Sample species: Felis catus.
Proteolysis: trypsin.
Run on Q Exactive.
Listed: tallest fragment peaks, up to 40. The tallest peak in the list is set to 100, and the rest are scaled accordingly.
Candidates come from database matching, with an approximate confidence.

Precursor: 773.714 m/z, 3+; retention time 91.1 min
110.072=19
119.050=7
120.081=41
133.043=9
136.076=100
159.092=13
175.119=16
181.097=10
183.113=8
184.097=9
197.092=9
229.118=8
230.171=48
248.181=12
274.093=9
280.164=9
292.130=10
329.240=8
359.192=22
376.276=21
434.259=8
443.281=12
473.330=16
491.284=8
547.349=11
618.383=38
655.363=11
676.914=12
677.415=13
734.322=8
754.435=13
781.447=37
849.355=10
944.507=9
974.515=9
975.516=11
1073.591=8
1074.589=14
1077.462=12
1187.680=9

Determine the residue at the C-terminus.
R, arginine.

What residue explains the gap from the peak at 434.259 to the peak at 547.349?
They sit 113.090 apart, and that matches leucine or isoleucine (L/I) (residue mass 113.084).

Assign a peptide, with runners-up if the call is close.
(tmt)-GFLAYYQAVDLDEC(cam)AAQR
Match confidence: 0.99

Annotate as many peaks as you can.
imm. Y (136.076) | cleaved tag (230.171) | imm. F (120.081) | b4 (618.383) | b5 (781.447) | y1 (175.119) | y9 (1077.462) | b3 (547.349) | y7 (849.355) | internal-YQ (292.130) | imm. C(cam) (133.043) | b6 (944.507) | y6 (734.322) | internal-DL (229.118) | b2 (434.259)